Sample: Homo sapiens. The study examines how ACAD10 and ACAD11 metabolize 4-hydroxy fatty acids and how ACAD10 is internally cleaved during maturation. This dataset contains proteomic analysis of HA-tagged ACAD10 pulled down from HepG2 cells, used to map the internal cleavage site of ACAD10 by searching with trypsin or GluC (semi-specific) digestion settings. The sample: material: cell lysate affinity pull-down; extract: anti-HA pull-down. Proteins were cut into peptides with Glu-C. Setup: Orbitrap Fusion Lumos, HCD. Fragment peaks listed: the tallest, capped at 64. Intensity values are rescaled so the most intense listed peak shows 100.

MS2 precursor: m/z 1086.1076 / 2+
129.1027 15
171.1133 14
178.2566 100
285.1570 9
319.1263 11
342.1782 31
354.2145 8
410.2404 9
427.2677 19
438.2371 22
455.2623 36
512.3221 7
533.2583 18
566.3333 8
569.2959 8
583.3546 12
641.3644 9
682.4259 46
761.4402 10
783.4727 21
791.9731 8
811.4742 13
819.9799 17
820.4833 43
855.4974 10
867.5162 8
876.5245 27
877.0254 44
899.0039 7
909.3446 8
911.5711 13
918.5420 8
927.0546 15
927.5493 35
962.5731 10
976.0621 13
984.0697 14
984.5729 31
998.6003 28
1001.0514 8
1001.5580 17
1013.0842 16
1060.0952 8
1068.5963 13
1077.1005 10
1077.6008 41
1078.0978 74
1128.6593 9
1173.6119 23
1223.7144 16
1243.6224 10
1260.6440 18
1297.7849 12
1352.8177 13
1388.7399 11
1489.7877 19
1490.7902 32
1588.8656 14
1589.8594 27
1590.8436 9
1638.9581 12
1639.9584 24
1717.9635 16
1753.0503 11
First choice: AVGNIKVTKSPQKSTVLTNGE
Match confidence: firm
Alternatives: nothing close
Formula: C93H163N27O32
Calculated mass: 2170.1957 Da
Explained intensity: 67%
Backbone bonds with an ion: 13 of 20
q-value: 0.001
Protein match: ATP-dependent RNA helicase DDX18 (DDX18, Q9NVP1)
Protein's organism: Homo sapiens
Precursor neutral mass: 2170.201 Da
Stretches of unproven order: A1-V2, G3-N4, P11-Q12, K13-V16, G20-E21
Assignments: b2+ = 171.1133, GNI internal = 285.1570, y3+ = 319.1263, b4+ = 342.1782, PQK internal = 354.2145, a5+ = 427.2677, b5-NH3+ = 438.2371, b5+ = 455.2623, y5+ = 533.2583, b6-NH3+ = 566.3333, b6+ = 583.3546, PQKSTV internal = 641.3644, b7+ = 682.4259, b15-H2O++ = 761.4402, b8+ = 783.4727, b16-NH3++ = 811.4742, b16++ = 819.9799, b17-H2O++ = 867.5162, b17++ = 876.5245, b17++ M+1 = 877.0254, b9+ = 911.5711, b18-NH3++ = 918.5420, b18++ = 927.0546, b19++ = 984.0697, b19++ M+1 = 984.5729, b10+ = 998.6003, y19++ = 1001.0514, y19++ M+1 = 1001.5580, precursor-H2O++ = 1077.1005, precursor-NH3++ = 1077.6008, precursor-NH3++ M+1 = 1078.0978, y11+ = 1173.6119, b12+ = 1223.7144, y12-NH3+ = 1243.6224, y12+ = 1260.6440, y13+ = 1388.7399, y14+ = 1489.7877, y14+ M+1 = 1490.7902, y15+ = 1588.8656, b16+ = 1638.9581, b16+ M+1 = 1639.9584